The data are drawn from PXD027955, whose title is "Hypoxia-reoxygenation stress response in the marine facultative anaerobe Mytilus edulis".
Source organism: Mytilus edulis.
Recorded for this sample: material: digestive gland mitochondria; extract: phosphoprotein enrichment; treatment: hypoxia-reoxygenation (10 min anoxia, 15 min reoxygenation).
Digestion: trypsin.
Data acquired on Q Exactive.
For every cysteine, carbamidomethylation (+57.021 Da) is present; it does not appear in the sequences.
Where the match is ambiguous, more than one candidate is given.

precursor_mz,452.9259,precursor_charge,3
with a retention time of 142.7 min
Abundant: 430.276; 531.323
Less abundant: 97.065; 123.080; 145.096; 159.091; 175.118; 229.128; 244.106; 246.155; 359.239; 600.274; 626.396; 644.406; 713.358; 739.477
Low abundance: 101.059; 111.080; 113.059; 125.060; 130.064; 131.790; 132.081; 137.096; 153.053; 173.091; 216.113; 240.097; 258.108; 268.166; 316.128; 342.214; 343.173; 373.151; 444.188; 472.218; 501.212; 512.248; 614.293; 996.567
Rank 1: VGWEQLLTAIAR [99%]
Modified residues: none
Precursor mass error: -0.2 ppm
Bonds covered: 9 of 11
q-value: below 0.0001
Taxon: Mytilus edulis
Order taken from the database: V1-W3
Fragment assignments: int TA-28 (145.096), immonium W (159.091), int TA (173.091), y1 (175.118), int GW-28 (216.113), y2-17 (229.128), int EQ-18 (240.097), int GW (244.106), y2 (246.155), int EQ (258.108), int WE (316.128), y3-17 (342.214), b3 (343.173), y3 (359.239), int GWE (373.151), y4 (430.276), int WEQ (444.188), b4 (472.218), y5 (531.323), b5 (600.274), y6-18 (626.396), y6 (644.406), b6 (713.358), y7-18 (739.477)